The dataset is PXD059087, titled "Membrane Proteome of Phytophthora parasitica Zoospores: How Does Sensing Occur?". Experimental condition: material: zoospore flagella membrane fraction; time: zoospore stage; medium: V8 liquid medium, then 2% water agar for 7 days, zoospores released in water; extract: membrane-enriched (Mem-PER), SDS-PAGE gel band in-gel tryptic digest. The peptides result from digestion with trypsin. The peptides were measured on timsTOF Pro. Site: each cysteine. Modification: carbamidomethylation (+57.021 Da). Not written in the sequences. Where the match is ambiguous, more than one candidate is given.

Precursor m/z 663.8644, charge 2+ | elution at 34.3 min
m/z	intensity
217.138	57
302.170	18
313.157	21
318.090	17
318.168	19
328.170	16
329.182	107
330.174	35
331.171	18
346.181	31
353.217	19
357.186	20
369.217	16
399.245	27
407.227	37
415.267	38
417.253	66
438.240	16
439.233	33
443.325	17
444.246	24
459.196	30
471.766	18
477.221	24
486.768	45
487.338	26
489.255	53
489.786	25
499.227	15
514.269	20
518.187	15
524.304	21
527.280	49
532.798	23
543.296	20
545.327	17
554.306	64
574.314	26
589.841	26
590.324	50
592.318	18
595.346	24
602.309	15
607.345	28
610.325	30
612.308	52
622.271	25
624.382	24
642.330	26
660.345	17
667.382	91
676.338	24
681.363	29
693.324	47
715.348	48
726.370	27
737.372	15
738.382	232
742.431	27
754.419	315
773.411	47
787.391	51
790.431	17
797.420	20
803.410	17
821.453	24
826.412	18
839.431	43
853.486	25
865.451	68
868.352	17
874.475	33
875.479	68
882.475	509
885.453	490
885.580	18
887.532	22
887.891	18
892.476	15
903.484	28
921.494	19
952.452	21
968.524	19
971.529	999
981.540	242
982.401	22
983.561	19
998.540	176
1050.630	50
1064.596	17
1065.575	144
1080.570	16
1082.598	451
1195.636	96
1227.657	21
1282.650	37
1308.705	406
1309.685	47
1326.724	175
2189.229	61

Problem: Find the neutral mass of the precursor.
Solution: From (m/z − 1.00728) × 2 we get 1325.714 Da.

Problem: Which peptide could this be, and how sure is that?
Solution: {"MLTVQSIFYPK": "99%"}

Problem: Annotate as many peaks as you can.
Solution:
217.138 a(2)
328.170 b(3)-H2O
329.182 internal TVQ
346.181 b(3)
407.227 y(3)
532.798 y(9)-H2O(2+)
554.306 y(4)
642.330 b(6)-H2O
660.345 b(6)
667.382 y(5)
754.419 y(6)
773.411 b(7)
865.451 y(7)-NH3
882.475 y(7)
981.540 y(8)
1064.596 y(9)-H2O
1065.575 y(9)-NH3
1082.598 y(9)
1326.724 p

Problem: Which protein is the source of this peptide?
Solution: Desumoylating isopeptidase 1 (AM587_10017584, A0A0W8D708), residues 560 to 570 (not unique: other genes encoding it, 2).

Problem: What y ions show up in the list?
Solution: y3, y4, y5, y6, y7, y8 and y9.

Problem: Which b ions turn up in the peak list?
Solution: b3, b6 and b7.